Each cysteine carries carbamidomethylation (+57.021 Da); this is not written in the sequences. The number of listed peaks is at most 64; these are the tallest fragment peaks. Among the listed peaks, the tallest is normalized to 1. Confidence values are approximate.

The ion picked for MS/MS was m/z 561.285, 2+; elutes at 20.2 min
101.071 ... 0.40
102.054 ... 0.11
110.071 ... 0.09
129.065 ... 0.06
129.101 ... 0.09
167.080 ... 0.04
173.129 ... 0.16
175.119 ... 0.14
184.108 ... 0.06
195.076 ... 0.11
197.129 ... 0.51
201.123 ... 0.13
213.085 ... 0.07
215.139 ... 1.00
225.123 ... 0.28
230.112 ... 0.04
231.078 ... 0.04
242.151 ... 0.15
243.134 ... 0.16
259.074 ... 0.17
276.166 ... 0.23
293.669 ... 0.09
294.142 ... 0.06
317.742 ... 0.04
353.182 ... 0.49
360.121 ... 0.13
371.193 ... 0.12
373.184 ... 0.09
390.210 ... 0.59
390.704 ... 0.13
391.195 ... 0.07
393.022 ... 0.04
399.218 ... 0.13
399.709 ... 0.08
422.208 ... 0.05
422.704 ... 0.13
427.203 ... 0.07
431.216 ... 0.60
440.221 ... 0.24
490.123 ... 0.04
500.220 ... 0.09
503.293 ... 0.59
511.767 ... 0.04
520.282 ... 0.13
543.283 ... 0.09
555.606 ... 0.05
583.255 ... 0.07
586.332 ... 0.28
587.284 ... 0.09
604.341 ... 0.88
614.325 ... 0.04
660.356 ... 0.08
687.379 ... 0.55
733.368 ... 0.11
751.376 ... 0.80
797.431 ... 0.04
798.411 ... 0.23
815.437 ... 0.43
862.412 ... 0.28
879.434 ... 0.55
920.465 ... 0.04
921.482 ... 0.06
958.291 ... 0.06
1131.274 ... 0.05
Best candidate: ELQM(+15.99)TLNTR
Match confidence: confident, 99%
Also possible: none close
Modified residues: oxidation on M4 | Elemental formula: C45H80N14O17S | Monoisotopic mass: 1120.5547 Da | Cleavages seen: 7 of 8 | From protein: Nesprin-2 (SYNE2, Q8WXH0) | Protein positions: 1205-1213 | Protein's organism: Homo sapiens | Observed mass: 1120.555 Da | Order not fixed by the main ion series: E1-L2
Peak annotations:
101.071 ... 0.40 <Imm-Q>
102.054 ... 0.11 <a1+>
110.071 ... 0.09 <none>
129.065 ... 0.06 <none>
129.101 ... 0.09 <none>
167.080 ... 0.04 <none>
173.129 ... 0.16 <none>
175.119 ... 0.14 <y1+>
184.108 ... 0.06 <none>
195.076 ... 0.11 <none>
197.129 ... 0.51 <none>
201.123 ... 0.13 <none>
213.085 ... 0.07 <none>
215.139 ... 1.00 <a2+>
225.123 ... 0.28 <b2-H2O+>
230.112 ... 0.04 <none>
231.078 ... 0.04 <none>
242.151 ... 0.15 <int. LQ>
243.134 ... 0.16 <b2+>
259.074 ... 0.17 <none>
276.166 ... 0.23 <y2+>
293.669 ... 0.09 <y5-H2O++>
294.142 ... 0.06 <none>
317.742 ... 0.04 <none>
353.182 ... 0.49 <b3-H2O+>
360.121 ... 0.13 <none>
371.193 ... 0.12 <b3+>
373.184 ... 0.09 <y3-NH3+>
390.210 ... 0.59 <y3+>
390.704 ... 0.13 <none>
391.195 ... 0.07 <none>
393.022 ... 0.04 <none>
399.218 ... 0.13 <none>
399.709 ... 0.08 <none>
422.208 ... 0.05 <none>
422.704 ... 0.13 <none>
427.203 ... 0.07 <none>
431.216 ... 0.60 <y7-H2O++>
440.221 ... 0.24 <y7++>
490.123 ... 0.04 <none>
500.220 ... 0.09 <b4-H2O+>
503.293 ... 0.59 <y4+>
511.767 ... 0.04 <none>
520.282 ... 0.13 <none>
543.283 ... 0.09 <none>
555.606 ... 0.05 <none>
583.255 ... 0.07 <none>
586.332 ... 0.28 <y5-H2O+>
587.284 ... 0.09 <none>
604.341 ... 0.88 <y5+>
614.325 ... 0.04 <none>
660.356 ... 0.08 <none>
687.379 ... 0.55 <y6-CH4SO+>
733.368 ... 0.11 <y6-H2O+>
751.376 ... 0.80 <y6+>
797.431 ... 0.04 <none>
798.411 ... 0.23 <none>
815.437 ... 0.43 <y7-CH4SO+>
862.412 ... 0.28 <y7-NH3+>
879.434 ... 0.55 <y7+>
920.465 ... 0.04 <none>
921.482 ... 0.06 <none>
958.291 ... 0.06 <none>
1131.274 ... 0.05 <none>

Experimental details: The sample was sourced from Homo sapiens. Cleavage enzyme: trypsin. Ions fragmented via HCD.